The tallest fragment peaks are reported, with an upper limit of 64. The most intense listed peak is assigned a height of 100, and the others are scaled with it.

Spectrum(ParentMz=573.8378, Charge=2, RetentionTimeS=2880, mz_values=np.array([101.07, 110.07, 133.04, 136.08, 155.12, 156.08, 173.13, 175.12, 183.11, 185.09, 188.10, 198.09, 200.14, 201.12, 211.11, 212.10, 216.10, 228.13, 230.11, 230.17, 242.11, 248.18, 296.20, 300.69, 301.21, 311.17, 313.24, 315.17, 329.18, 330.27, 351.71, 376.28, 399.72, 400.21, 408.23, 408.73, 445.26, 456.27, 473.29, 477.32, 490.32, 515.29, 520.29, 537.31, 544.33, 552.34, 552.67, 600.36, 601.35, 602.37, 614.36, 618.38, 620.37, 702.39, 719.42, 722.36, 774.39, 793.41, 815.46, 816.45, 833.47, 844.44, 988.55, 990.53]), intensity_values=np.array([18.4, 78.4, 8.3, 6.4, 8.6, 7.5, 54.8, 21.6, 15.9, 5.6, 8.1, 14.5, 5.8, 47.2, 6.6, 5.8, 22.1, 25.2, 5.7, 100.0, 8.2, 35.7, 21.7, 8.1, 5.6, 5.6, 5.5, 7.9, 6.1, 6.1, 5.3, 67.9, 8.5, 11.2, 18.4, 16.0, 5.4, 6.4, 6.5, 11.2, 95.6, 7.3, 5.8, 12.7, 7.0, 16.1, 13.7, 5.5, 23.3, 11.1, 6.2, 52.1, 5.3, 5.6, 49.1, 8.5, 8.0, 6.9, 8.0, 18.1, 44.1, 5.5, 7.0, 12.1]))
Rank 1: LSINTQNK(tmt) (almost certain)
PTMs: a TMT 6/10/11-plex tag on K8 | Elemental formula: C46[13C]4H88N13[15N]O16 | Monoisotopic mass: 1145.6607 Da | Precursor mass error: +0.3 ppm | Backbone bonds with an ion: 6 of 7 | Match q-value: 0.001 | Protein: Complement C3 (C3, Q2UVX4) | Position in protein: 407-414 | Organism: Bos taurus | Residues the ladder does not order: L1-S2
Interpreted peaks: 376.28: y_1 | 490.32: y_2 | 618.38: y_3 | 719.42: y_4 | 833.47: y_5 | 201.12: b_2 | 473.29: y_2-NH3 | 600.36: y_3-H2O | 601.35: y_3-NH3 | 702.39: y_4-NH3 | 351.71: y_4-NH3++ | 815.46: y_5-H2O | 816.45: y_5-NH3 | 408.23: y_5-H2O++ | 408.73: y_5-NH3++ | 183.11: b_2-H2O | 296.20: b_3-H2O | 173.13: a_2 | 188.10: internal NT-CO | 198.09: internal NT-H2O | 200.14: internal IN-CO | 212.10: internal TQ-H2O | 216.10: internal NT | 228.13: internal IN | 230.11: internal TQ | 311.17: internal INT-H2O | 315.17: internal SIN | 329.18: internal INT | 101.07: Imm-Q | 230.17: cleaved tag

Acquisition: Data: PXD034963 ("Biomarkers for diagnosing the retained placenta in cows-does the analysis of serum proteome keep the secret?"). The sample analysed here came from Bos taurus. Conditions of this sample: material: serum; time: 12-24 h after calving; mixed groups: retained placenta and physiologic puerperium samples plus pooled internal standard. Digestion was done with trypsin. Spectra were acquired on Q Exactive.